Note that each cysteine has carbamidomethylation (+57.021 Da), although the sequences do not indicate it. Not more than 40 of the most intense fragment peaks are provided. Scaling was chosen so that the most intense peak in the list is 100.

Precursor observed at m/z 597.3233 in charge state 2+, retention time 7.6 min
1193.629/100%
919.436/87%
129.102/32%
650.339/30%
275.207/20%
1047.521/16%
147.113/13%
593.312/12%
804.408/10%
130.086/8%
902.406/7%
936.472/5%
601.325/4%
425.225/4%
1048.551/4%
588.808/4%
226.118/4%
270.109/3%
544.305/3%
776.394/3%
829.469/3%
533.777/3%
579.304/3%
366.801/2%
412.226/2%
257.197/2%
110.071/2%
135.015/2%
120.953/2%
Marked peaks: y1+ = 147.113 | y2+ = 275.207 | y5+ = 544.305 | y6+ = 601.325 | b5+ = 425.225 | b7+ = 593.312 | b8+ = 650.339 | b10+ = 804.408 | b11+ = 919.436 | b12+ = 1047.521 | y1-H2O+ = 129.102 | y1-NH3+ = 130.086 | y2-H2O+ = 257.197 | b11-NH3+ = 902.406 | parent-NH3++ = 588.808 | parent+ = 1193.629 | internal-GPA = 226.118 | internal-PGD = 270.109
Ranking:
  RGPGGPAGPGDKK | firm, 99%
PTMs: none | Calculated mass: 1192.6313 Da | Matched intensity: 92% | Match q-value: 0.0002 | Source protein: 40S ribosomal protein S10 (409552, A0A7M7RBF6) | Organism: Apis mellifera | Order taken from the database: R1-G5, P6-A7, P9-G10

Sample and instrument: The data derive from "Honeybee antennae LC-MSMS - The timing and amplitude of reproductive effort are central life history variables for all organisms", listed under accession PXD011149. Sample origin: Apis mellifera. The study asks why honey bees selected for royal jelly production raise far more queens, focusing on sensory differences in nurse bees. Antennal proteomes of nurse bees from unselected Italian bees and royal jelly bees (3 colonies each) were compared by label-free quantification. The sample was digested using trypsin. Spectra from Q Exactive.